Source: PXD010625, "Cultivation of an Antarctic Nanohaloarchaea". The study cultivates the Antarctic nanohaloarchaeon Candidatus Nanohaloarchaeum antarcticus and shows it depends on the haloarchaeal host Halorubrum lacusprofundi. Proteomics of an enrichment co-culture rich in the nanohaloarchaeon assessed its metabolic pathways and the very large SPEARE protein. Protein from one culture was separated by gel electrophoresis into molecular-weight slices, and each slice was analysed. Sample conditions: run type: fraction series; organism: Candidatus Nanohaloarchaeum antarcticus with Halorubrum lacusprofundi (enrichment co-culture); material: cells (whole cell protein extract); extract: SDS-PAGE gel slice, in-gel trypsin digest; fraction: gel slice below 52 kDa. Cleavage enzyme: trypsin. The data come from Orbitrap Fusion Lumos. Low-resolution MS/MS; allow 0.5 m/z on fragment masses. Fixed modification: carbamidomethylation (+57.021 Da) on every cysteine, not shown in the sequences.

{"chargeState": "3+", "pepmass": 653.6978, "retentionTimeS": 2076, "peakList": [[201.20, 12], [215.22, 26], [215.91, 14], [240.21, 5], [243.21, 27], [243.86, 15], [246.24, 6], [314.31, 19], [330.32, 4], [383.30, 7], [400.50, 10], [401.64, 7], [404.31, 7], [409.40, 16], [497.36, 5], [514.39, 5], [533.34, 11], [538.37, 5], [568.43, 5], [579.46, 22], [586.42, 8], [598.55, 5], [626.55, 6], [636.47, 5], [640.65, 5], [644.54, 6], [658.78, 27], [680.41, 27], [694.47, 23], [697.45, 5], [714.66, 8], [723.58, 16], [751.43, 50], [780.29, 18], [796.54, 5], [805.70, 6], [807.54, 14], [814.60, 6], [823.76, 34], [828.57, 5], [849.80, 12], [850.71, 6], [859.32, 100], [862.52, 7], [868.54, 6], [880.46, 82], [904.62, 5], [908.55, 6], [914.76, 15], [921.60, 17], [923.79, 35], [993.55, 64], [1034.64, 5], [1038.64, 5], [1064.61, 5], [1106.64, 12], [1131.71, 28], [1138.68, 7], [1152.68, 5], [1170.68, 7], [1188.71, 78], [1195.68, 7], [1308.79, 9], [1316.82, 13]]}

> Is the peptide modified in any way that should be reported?
Nope.

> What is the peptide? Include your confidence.
LEASLEKGPLNIDGIYVK 99%

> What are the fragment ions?
y16^2+ 859.32
y11 1188.71
y17^2+ 923.79
y15^2+ 823.76
y10 1131.71
b2 243.21
y12^2+ 658.78
a2 215.22
y6 694.47
y5 579.46
b3 314.31
y14^2+ 780.29
y8 921.60
y3 409.40
y13^2+ 723.58
y17-H2O^2+ 914.76
y7 807.54
y12 1316.82
b4^2+ 201.20
y13-H2O^2+ 714.66
y7^2+ 404.31
b4-H2O 383.30
b9-NH3 908.55
y2 246.24
y15-H2O^2+ 814.60
b10 1038.64
y9 1034.64
b5 514.39
y8-NH3 904.62
b8 828.57
b11 1152.68

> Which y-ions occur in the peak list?
y2, y3, y5, y6, y7, y8, y9, y10, y11, y12, y13, y14, y15, y16 and y17.

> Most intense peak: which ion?
Identity of m/z 859.32: y16^2+ - the last 16 residues (ASLEKGPLNIDGIYVK), charge 2+.

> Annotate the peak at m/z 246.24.
The peak at m/z 246.24 is y2: the last 2 residues (VK), charge 1+.